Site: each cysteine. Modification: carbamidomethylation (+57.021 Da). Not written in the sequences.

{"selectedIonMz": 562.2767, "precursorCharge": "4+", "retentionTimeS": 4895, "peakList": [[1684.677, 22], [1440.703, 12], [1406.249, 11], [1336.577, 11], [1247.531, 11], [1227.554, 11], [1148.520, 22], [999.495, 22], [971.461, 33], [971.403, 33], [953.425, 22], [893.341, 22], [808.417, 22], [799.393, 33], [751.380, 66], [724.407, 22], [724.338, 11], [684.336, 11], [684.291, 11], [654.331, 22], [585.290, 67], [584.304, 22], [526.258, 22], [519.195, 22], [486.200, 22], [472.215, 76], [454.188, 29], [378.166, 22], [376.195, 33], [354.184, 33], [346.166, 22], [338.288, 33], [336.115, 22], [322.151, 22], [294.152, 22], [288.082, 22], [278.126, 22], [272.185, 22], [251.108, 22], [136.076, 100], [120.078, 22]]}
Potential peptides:
1) ERADLVDGDYLFTPAGDVHR (confidence 90%)
Modifications: none
Molecular formula: C98H148N28O33
Calculated monoisotopic mass: 2245.0764 Da
Matched intensity: 48%
Precursor neutral mass: 2245.078 Da
Residues the ladder does not order: E1-D4, V6-D7, G8-D9, Y10-L11, F12-T13, A15-R20
Annotation:
- Imm-Y, 136.076
- int DGD, 288.082
- int GDY, 336.115
- y7^2, 376.195
- b4, 472.215
- b5, 585.290
- y6, 654.331
- y13^2, 724.338
- y7, 751.380
- b7, 799.393
- b9-H2O, 953.425
- b9, 971.461
- y9, 999.495

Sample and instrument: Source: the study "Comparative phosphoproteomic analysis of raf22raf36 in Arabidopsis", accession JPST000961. organism=Arabidopsis thaliana. For digestion, trypsin was used. For these measurements the instrument was TripleTOF 5600.